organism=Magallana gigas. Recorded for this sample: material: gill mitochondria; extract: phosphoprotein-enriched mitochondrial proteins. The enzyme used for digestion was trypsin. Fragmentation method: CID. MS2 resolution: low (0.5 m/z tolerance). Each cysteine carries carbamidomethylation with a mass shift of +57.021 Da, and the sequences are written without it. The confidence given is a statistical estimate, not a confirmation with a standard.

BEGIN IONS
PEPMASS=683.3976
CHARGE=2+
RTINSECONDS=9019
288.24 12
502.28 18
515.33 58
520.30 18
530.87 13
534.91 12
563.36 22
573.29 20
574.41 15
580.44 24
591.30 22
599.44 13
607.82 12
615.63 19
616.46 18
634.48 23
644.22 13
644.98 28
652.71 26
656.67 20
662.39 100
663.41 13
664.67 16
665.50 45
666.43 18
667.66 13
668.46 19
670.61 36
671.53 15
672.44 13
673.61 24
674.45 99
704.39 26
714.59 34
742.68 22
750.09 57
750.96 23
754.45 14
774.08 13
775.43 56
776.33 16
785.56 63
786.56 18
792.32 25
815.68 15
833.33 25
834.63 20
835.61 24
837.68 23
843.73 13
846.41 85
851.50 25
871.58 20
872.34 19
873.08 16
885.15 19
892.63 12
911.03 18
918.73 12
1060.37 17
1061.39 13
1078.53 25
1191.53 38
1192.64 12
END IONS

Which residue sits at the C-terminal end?
Arginine [R].

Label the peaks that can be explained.
288.24 -> y2 | 502.28 -> b5-H2O | 515.33 -> y4 | 520.30 -> b5 | 573.29 -> b6-H2O | 591.30 -> b6 | 662.39 -> y5 | 663.41 -> y5 M+1 | 674.45 -> precursor-H2O^2 | 704.39 -> b7 | 775.43 -> y6 | 776.33 -> y6 M+1 | 846.41 -> y7 | 851.50 -> b8 | 1078.53 -> b10 | 1191.53 -> b11 | 1192.64 -> b11 M+1

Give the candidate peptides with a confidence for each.
AFTSLALFNILR
Conf.: firm